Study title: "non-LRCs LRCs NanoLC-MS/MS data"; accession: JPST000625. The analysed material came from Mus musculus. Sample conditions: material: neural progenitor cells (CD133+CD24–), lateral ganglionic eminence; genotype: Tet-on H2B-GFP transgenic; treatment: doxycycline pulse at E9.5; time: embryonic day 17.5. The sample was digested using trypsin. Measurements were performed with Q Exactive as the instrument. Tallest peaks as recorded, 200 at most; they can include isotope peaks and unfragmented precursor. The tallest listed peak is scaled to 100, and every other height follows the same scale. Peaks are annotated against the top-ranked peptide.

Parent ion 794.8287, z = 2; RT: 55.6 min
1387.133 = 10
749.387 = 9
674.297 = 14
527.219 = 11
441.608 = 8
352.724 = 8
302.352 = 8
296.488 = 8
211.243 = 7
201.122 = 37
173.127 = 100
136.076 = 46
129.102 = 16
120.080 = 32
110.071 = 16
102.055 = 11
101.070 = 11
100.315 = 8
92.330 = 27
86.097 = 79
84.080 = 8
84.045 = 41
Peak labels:
- 527.22: y4
- 674.30: y5 +F
- 201.12: b2 +TV
- 129.10: y1-H2O
- 173.13: a2
- 84.05: immonium E-H2O
- 84.08: immonium K-NH3
- 102.06: immonium E
- 120.08: immonium F
- 136.08: immonium Y
Rank 1: TVEDYFC(cam)FC(cam)YGK (prob. 0.90)
Modified residues: carbamidomethylation on C7 and carbamidomethylation on C9 | Precursor error: +3.4 ppm | Explained intensity: 62% | From protein: General transcription factor II-I (Gtf2i, Q9ESZ8) | Protein positions: 115-126 | Organism: Mus musculus | Order not fixed by the main ion series: T1-V2, E3-C7, C9-K12